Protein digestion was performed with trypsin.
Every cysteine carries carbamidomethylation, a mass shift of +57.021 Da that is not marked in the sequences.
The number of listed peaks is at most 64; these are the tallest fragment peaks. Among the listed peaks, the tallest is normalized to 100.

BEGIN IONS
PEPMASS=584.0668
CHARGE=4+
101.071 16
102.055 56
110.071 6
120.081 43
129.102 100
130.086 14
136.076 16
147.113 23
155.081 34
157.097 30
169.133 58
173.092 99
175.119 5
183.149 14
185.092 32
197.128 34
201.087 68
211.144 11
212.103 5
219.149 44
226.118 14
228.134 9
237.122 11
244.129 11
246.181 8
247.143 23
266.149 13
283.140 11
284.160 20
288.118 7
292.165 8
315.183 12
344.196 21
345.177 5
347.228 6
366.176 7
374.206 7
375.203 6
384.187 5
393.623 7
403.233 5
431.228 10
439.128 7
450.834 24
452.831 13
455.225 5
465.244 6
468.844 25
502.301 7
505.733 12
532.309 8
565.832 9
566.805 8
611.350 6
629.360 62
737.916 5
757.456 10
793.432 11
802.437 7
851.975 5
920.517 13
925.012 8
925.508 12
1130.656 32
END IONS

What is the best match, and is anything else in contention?
AESPVFVQ[Deamidated]TDKPIYKPGQTVK 85%; AESPVFVQTDKPIYKPGQTVK at M+1 10%

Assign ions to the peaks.
immonium Q (101.071), immonium E (102.055), immonium F (120.081), y1-H2O (129.102), y1-NH3 (130.086), immonium Y (136.076), y1 (147.113), a2 (173.092), b2 (201.087), y2 (246.181), internal-SPV-H2O (266.149), internal-PGQ (283.140), internal-SPV (284.160), b3 (288.118), y6²⁺ (315.183), internal-PVF (344.196), internal-TDK (345.177), y3 (347.228), internal-PIY (374.206), internal-PGQT (384.187), internal-SPVF (431.228), internal-KPIY (502.301), y5 (532.309), y10²⁺ (565.832), y6-H2O (611.350), y6 (629.360), y13²⁺ (737.916), y7 (757.456), y14-H2O²⁺ (793.432), y14²⁺ (802.437), y15²⁺ (851.975), y8 (920.517), y16²⁺ (925.508), y10 (1130.656)

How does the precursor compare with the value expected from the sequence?
Error +2.8 ppm vs. calculated m/z 584.0651.

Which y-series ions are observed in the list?
y1, y2, y3, y5, y6, y7, y8, y10, y13, y14, y15 and y16.

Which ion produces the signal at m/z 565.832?
Assignment for m/z 565.832: y10²⁺, i.e. the last 10 residues (PIYKPGQTVK), charge 2+.